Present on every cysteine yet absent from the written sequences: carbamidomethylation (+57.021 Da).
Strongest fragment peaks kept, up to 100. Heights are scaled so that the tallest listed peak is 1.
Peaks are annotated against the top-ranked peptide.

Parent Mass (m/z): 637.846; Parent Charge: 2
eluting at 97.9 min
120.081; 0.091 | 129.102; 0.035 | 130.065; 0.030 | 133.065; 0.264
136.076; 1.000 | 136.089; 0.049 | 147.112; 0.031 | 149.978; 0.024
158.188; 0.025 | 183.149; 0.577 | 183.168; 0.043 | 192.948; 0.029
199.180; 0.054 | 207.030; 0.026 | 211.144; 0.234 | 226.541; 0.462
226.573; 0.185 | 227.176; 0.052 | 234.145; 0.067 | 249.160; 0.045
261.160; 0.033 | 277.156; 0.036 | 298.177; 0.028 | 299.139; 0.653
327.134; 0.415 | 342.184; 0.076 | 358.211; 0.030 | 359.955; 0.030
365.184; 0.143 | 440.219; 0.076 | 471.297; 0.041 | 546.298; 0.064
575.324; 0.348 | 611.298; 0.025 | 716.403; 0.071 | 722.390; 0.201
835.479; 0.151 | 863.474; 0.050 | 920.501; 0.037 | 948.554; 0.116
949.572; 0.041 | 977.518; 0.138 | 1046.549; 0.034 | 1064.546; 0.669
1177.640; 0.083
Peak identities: {"Imm-F": 120.081, "y1-H2O": 129.102, "Imm-Y": 136.076, "y1": 147.112, "internal-PI-CO": 183.149, "internal-IL-CO": 199.180, "internal-PI": 211.144, "internal-IL": 227.176, "y2": 234.145, "internal-YI-CO": 249.160, "internal-LF": 261.160, "internal-YI": 277.156, "a2": 299.139, "b2": 327.134, "internal-PIM": 342.184, "internal-LFP": 358.211, "y3": 365.184, "b3": 440.219, "internal-ILFP": 471.297, "y5": 575.324, "y6": 722.390, "y7": 835.479, "y8": 948.554}
Proposed sequence: YYILFPIMSK (near certain, 99%)
PTMs: none
Calculated mass: 1273.6781 Da
Matched intensity: 65%
Bond coverage: 7 of 9
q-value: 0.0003
Protein match: Maltose/maltodextrin transport system permease protein (CBS1_02380, A0ABX5QQJ9)
Residues: 214-223
Protein's organism: Fervidobacterium changbaicum
Measured neutral mass: 1273.677 Da
Stretches of unproven order: P6-I7

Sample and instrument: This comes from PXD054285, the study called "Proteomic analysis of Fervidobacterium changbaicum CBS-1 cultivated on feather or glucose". Organism: Fervidobacterium changbaicum. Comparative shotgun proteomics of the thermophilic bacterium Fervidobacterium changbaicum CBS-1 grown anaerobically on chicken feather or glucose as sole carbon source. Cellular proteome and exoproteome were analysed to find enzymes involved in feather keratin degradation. Sample conditions: strain: CBS-1; genome: CP026721. Enzyme: trypsin. What were the spectra measured on? Orbitrap Exploris 480.